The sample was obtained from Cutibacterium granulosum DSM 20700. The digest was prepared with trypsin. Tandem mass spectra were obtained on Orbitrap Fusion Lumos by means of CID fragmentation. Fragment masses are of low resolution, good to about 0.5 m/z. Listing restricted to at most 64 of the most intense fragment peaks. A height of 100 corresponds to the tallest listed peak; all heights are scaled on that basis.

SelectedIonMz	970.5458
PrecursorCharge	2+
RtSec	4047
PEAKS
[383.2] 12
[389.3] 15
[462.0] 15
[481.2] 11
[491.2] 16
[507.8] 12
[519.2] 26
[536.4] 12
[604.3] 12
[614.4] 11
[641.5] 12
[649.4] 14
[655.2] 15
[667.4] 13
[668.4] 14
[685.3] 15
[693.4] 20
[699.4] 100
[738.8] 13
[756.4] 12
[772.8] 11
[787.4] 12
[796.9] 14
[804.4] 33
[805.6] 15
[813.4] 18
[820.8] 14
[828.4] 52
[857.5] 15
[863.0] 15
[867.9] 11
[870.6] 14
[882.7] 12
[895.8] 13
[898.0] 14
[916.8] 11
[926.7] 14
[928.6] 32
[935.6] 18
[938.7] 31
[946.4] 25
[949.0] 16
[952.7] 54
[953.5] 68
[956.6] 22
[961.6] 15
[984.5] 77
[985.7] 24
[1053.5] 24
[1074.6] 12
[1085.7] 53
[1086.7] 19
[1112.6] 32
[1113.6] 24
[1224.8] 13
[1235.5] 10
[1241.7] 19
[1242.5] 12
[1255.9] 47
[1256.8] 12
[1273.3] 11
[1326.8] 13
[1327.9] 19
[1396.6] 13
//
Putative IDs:
1. TVVQWAGLTGVEPLGSVAR	85%
Mods: none
Calculated mass: 1939.0527 Da
Bond coverage: 7 of 18
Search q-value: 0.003
Precursor neutral mass: 1939.077 Da
Ion assignments: b5 (614.4); b6-H2O (667.4); b6-NH3 (668.4); b6 (685.3); y7 (699.4); y8 (828.4); y17^2 (870.6); b9 (956.6); parent-H2O^2 (961.6); y10 (984.5); y10+i (985.7); y11 (1085.7); y11+i (1086.7); b11 (1112.6); b11+i (1113.6); b12 (1241.7); b12+i (1242.5); y13 (1255.9); y13+i (1256.8); y14 (1326.8)